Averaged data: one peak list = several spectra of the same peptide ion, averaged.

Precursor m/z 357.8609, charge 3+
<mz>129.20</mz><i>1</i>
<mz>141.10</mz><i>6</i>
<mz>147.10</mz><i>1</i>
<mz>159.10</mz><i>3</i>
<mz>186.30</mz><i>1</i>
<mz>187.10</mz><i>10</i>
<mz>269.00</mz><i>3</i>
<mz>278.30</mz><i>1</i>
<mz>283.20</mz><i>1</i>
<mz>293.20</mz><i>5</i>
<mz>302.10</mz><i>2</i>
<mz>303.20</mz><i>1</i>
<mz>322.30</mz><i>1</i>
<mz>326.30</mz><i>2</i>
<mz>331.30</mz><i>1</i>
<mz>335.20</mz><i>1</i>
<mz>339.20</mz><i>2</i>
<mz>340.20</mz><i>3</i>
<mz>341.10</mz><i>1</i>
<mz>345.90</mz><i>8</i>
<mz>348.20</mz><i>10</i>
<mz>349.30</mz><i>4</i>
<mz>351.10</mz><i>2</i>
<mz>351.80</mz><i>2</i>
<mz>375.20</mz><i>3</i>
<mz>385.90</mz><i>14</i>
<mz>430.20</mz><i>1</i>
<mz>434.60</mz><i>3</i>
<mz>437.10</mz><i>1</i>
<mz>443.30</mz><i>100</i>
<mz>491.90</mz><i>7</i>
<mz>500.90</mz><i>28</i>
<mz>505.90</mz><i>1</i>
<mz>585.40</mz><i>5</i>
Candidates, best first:
1) ADDGKPLVEK, probability 0.99
Chemical formula: C46H78N12O17
Intensity explained: 78%
Source protein: 6-phosphogluconate dehydrogenase, decarboxylating (SPBC660.16, P78812)
Position in protein: 247-256
Matched peaks: 375.20 = y3 | 585.40 = y5 | 385.90 = y7^2 | 443.30 = y8^2 | 500.90 = y9^2 | 187.10 = b2 | 302.10 = b3 | 348.20 = y6-H2O^2 | 491.90 = y9-H2O^2 | 340.20 = b7-H2O^2 | 159.10 = a2

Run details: Origin (species): Schizosaccharomyces pombe. Method used for fragmentation: CID. Low-resolution MS/MS; allow 0.5 m/z on fragment masses.